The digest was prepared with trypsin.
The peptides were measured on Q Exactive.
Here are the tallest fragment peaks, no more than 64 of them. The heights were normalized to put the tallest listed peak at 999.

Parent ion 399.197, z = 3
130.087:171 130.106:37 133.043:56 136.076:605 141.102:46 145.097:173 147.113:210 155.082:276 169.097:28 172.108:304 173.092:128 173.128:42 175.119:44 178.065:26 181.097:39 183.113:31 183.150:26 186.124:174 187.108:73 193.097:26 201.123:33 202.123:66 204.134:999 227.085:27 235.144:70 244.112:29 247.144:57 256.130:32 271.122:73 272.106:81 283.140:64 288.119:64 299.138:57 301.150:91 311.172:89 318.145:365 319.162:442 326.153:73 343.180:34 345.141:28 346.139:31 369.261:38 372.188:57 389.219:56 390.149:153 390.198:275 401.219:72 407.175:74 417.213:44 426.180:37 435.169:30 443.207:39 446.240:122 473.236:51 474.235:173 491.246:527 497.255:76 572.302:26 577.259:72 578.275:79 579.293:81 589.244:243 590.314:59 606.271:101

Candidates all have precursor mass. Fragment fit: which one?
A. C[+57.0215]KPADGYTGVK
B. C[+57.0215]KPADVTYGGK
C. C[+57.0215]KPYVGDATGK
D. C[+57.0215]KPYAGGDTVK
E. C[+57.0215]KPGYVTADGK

Answer: E (C[+57.0215]KPGYVTADGK).

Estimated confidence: confident
Peak labels: 147.113 = y1, 204.134 = y2, 319.162 = y3, 390.198 = y4, 491.246 = y5, 590.314 = y6, 443.207 = b4, 606.271 = b5, 130.087 = y1-NH3, 186.124 = y2-H2O, 187.108 = y2-NH3, 301.150 = y3-H2O, 372.188 = y4-H2O, 473.236 = y5-H2O, 572.302 = y6-H2O, 271.122 = b2-H2O, 272.106 = b2-NH3, 426.180 = b4-NH3, 589.244 = b5-NH3, 133.043 = a1, 578.275 = a5, 145.097 = internal TA-CO, 155.082 = internal PG, 173.092 = internal TA, 173.128 = internal VT-CO, 183.113 = internal VT-H2O, 201.123 = internal VT, 288.119 = internal TAD, 318.145 = internal PGY, 345.141 = internal TADG, 417.213 = internal PGYV, 446.240 = internal KPGY, 136.076 = immonium Y